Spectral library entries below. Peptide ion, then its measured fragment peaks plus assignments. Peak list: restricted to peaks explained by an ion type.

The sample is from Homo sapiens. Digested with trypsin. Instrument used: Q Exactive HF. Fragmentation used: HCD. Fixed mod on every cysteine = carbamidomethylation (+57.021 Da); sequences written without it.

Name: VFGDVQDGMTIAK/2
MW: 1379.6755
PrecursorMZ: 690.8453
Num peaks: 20
120.081 100 Imm-F
129.102 15 y1-18
147.113 14 y1
187.144 10 int. TI-28
201.123 7 y2-17
205.098 11 int. FG
215.139 15 int. TI
218.150 14 y2
219.149 75 a2
247.144 20 b2
320.124 27 int. FGD
391.199 8 a4
419.192 14 b4
432.281 8 y4
620.344 20 y6
735.370 14 y7
846.403 11 y8-17
863.429 9 y8
962.496 14 y9
1134.547 31 y11
P(correct): 99%

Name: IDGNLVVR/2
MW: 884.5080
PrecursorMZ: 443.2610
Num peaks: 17
175.119 36 y1
201.124 31 a2
229.119 21 b2
257.161 7 y2-17
274.188 15 y2
285.156 9 int. GNL
287.099 11 int. DGN
373.256 24 y3
384.224 5 int. GNLV
400.183 10 b4
486.341 16 y4
600.384 10 y5
640.380 5 y6-17
657.405 96 y6
754.420 7 y7-18
755.407 10 y7-17
772.433 100 y7
P(correct): 99%

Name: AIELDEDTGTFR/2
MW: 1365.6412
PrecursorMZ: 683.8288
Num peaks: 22
102.056 8 Imm-E
120.081 9 Imm-F
157.134 100 a2
175.119 15 y1
185.129 52 b2
215.139 18 int. IE-28
217.083 3 int. DT
225.124 7 int. IE-18
243.135 9 int. IE
245.077 4 int. DE
314.171 18 b3
322.188 2 y2
423.236 2 y3
480.257 9 y4
581.305 36 y5
696.331 16 y6
807.365 3 y7-18
825.373 22 y7
940.401 38 y8
1053.489 30 y9
1164.515 4 y10-18
1182.527 28 y10
P(correct): 99%

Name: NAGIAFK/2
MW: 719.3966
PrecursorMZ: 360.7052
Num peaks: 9
120.081 65 Imm-F
129.102 77 y1-18
130.087 59 y1-17
147.113 100 y1
158.093 25 a2
186.087 11 b2
276.171 11 y2-18
294.181 82 y2
365.218 12 y3
P(correct): 95%

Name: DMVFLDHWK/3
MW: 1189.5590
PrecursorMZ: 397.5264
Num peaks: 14
110.072 12 Imm-H
120.081 100 Imm-F
219.080 56 a2
219.149 32 int. VF-28
247.075 10 b2
247.145 7 int. VF
253.093 7 int. DH
333.192 13 y2
366.177 31 int. LDH
423.220 6 y6(2+)
439.173 7 int. DHW
470.251 33 y3
585.279 14 y4
698.363 38 y5
P(correct): 99%

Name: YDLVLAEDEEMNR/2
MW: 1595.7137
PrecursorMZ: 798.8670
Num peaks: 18
136.076 67 Imm-Y
175.119 10 y1
185.165 18 int. LV-28
213.160 32 int. LV
229.118 8 int. DL
251.103 10 a2
279.097 77 b2
328.187 12 int. DLV
364.186 9 a3
392.181 90 b3
420.206 9 y3
549.247 10 y4
678.289 38 y5
793.317 33 y6
922.358 33 y7
993.395 88 y8
1106.483 100 y9
1205.545 15 y10
P(correct): 99%